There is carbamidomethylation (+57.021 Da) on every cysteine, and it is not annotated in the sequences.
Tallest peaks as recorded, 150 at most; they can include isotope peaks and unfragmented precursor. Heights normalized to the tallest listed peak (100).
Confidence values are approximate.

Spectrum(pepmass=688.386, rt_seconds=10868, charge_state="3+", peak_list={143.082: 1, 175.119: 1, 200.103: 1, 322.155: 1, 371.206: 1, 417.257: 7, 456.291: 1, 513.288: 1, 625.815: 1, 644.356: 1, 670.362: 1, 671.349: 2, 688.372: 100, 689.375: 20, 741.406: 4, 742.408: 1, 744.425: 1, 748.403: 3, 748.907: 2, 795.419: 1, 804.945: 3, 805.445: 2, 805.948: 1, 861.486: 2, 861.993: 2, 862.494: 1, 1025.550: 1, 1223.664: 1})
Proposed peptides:
  AAAQLLGVRVDEVPGMPLAR [99%]
Formula: C90H155N27O26S; Intensity explained: 17%; Bonds covered: 10 of 19; Neutral mass: 2062.136 Da
Matched peaks:
ion	m/z
y7	741.406
y15^2+	804.945
y14^2+	748.403
y15^2+ iso1	805.445
y16^2+	861.486
y14^2+ iso1	748.907
y16^2+ iso1	861.993
y7 iso1	742.408
y7^2+	371.206
y12^2+	670.362
y1	175.119
y15^2+ iso2	805.948
int AQ	200.103
b2	143.082
y6	644.356
b16-18^2+	795.419
b12	1223.664
y16^2+ iso2	862.494
y4	456.291

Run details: Derived from Pseudomonas putida KT2440. Conditions of this sample: strain: PaW85 (KT2440 isogenic); material: whole cells; genotype: rluA deletion; medium: M9 glucose + casamino acids; time: mid-log phase. Protein cleavage by trypsin. The spectra were recorded on LTQ Orbitrap XL.